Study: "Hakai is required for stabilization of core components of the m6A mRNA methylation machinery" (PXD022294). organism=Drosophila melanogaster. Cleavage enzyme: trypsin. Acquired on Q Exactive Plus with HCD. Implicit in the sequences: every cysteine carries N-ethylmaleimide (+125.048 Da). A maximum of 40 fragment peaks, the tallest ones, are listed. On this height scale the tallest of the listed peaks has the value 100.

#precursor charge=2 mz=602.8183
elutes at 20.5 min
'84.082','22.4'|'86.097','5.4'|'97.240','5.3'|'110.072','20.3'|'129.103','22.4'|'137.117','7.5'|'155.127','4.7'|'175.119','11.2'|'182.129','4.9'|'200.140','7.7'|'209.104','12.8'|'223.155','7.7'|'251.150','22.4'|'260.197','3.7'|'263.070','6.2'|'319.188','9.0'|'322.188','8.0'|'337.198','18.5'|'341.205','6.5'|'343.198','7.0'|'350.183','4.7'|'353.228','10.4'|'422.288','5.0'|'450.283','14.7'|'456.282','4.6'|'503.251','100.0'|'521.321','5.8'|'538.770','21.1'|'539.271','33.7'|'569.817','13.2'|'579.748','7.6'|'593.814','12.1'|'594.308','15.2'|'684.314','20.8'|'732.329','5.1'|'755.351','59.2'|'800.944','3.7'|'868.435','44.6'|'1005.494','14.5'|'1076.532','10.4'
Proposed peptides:
- KAHLASQYMR: 99%
Intensity explained: 76% | Backbone bonds with an ion: 6 of 9 | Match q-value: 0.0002 | From protein: Polyadenylate-binding protein (pAbp, P21187) | Observed mass: 1203.622 Da
Peaks accounted for: 84.082 = immonium K-NH3, 86.097 = immonium L/I, 110.072 = immonium H, 175.119 = y1, 182.129 = b2-H2O, 200.140 = b2, 209.104 = internal AH, 223.155 = internal HL-CO, 251.150 = internal HL, 319.188 = b3-H2O, 322.188 = internal AHL, 337.198 = b3, 422.288 = a4, 450.283 = b4, 503.251 = y8 2+, 521.321 = b5, 538.770 = y9 2+, 593.814 = precursor-H2O 2+, 594.308 = precursor-NH3 2+, 684.314 = y5, 755.351 = y6, 868.435 = y7, 1005.494 = y8, 1076.532 = y9